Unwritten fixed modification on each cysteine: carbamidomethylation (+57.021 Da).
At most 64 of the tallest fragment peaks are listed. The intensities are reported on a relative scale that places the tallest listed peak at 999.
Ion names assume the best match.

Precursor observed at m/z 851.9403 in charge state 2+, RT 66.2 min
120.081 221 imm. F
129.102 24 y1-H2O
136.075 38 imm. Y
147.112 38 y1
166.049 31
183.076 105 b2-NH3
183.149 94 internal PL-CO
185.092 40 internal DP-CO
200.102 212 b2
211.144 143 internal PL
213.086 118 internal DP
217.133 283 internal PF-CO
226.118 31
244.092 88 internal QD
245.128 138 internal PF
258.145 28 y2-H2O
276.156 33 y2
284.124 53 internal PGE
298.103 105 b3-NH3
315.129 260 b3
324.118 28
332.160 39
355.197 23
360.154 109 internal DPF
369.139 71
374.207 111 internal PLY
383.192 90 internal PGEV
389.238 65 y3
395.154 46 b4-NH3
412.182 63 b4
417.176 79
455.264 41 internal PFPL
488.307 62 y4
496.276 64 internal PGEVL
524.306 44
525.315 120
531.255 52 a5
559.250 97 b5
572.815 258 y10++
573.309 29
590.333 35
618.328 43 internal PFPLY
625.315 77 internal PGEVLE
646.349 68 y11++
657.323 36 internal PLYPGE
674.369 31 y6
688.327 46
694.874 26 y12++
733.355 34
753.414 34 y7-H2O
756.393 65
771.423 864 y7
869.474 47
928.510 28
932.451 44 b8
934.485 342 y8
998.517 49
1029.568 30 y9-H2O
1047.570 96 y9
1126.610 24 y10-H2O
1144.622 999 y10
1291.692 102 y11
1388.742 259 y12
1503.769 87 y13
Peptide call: AQDPFPLYPGEVLEK
P(correct): 99%
Elemental formula: C80H119N17O24
Calculated monoisotopic mass: 1701.8614 Da
Precursor mass error: +2.7 ppm
Cleavages seen: 12 of 14
From protein: Major vault protein (MVP, Q14764)
Position in protein: 93-107
Observed mass: 1701.866 Da
Stretches of unproven order: A1-Q2, G10-E11

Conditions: Sample species: Homo sapiens. Sample details: strain: HCA2-hTert; material: primary fibroblasts; genotype: ATG7 knockout; treatment: heavy SILAC labeling (13C6 Arg, 13C6 Lys); time: 2 days of labeling; medium: SILAC MEM with 15% dialyzed FBS; setting: confluent quiescent culture. How were the ions fragmented? By HCD.